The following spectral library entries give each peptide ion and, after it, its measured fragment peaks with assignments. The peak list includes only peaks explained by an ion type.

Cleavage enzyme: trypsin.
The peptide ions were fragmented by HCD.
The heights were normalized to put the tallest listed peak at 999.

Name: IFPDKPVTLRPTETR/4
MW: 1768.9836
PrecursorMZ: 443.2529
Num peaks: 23
112.09 37 R-17 immonium
120.08 851 F immonium
169.13 97 int. PV-28
175.12 217 y1
185.09 135 int. PD-28
197.13 63 int. PV
201.12 56 int. VT
213.09 126 int. PD
233.17 413 a2
244.13 91 int. DK
261.16 69 b2
276.17 292 y2
341.18 66 b6-17^2
487.28 73 y8^2
503.95 224 y13^3
536.81 86 y9^2
576.83 43 y10-17^2
585.34 999 y10^2
603.32 101 y5
649.39 349 y11^2
698.39 40 b6
706.90 400 y12^2
956.52 55 y8-17
Confidence in the match: 0.99

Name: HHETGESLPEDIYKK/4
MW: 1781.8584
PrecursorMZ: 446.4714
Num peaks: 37
110.07 219 H immonium
129.10 999 y1-18
130.09 214 y1-17
136.08 471 Y immonium
147.11 449 y1
159.08 99 int. TG
173.13 354 int. SL-28
187.07 125 int. GE
199.11 186 int. PE-28
201.12 234 int. SL
227.10 135 int. PE
229.12 96 int. DI
231.10 61 b6^3
244.11 142 b4-18^2
253.11 132 b4^2
256.09 67 int. GES-18
274.10 96 int. GES
275.13 372 b2
275.21 197 y2
281.62 71 b5^2
292.17 166 int. YK
342.13 326 int. PED
346.15 131 b6^2
380.65 234 b7-18^2
386.16 206 b3-18
389.66 208 b7^2
427.22 68 int. ESLP
438.27 179 y3
455.22 107 int. LPED
551.35 96 y4
562.25 140 b5
666.38 260 y5
691.29 187 b6
760.30 304 b7-18
778.30 215 b7
795.43 195 y6
892.48 345 y7
Confidence in the match: 0.99

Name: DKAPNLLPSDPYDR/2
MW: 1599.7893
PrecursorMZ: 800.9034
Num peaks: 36
136.08 24 Y immonium
175.12 263 y1
184.11 30 int. PN-28
200.14 21 int. KA
212.10 222 int. PN
226.12 107 b2-18
228.14 140 int. NL
244.13 160 b2
283.14 36 int. APN
287.17 33 a3
297.16 157 b3-18
297.19 19 int. KAP
315.17 226 b3
325.19 366 int. PNL
396.23 75 int. APNL
425.19 19 y7^2
438.27 121 int. PNLL
533.24 39 y4-17
550.26 969 y4
611.36 19 a6
622.32 33 b6-17
639.35 46 b6
643.83 39 y11^2
675.26 22 int. PSDPYD
734.43 23 b7-18
735.41 34 b7-17
831.37 22 y7-18
832.35 32 y7-17
849.38 999 y7
962.46 252 y8
1051.54 47 b10
1075.55 97 y9
1189.59 74 y10
1269.62 20 y11-17
1286.64 470 y11
1357.68 73 y12
Confidence in the match: 0.99

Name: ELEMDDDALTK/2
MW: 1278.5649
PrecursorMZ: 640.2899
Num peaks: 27
129.10 123 y1-18
130.09 65 y1-17
147.11 160 y1
215.14 999 a2
225.12 321 b2-18
230.15 61 y2-18
231.06 27 int. DD
243.14 256 b2
247.08 24 int. MD
248.16 300 y2
302.10 61 int. DDA
346.09 85 int. DDD
354.17 201 b3-18
361.25 146 y3
362.11 33 int. MDD
372.18 56 b3
415.18 32 int. DDAL
417.13 161 int. DDDA
432.28 142 y4
477.13 36 int. MDDD
547.31 107 y5
662.34 201 y6
759.35 68 y7-18
777.37 554 y7
908.41 402 y8
1019.44 122 y9-18
1037.45 279 y9
Confidence in the match: 0.99